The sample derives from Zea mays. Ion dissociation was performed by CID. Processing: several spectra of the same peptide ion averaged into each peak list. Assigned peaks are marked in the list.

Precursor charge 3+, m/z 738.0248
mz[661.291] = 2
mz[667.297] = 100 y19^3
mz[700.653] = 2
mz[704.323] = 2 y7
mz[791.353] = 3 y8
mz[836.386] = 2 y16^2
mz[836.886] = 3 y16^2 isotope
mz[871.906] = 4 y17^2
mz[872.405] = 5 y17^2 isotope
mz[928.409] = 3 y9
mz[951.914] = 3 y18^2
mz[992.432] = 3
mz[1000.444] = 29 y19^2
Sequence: LVPC[+57.0215]ANALC[+57.0215]TALHSGQGSNNK (good)
Modified residues: carbamidomethylation on C4 and carbamidomethylation on C9
Calculated monoisotopic mass: 2211.0525 Da
Share of listed intensity explained: 96%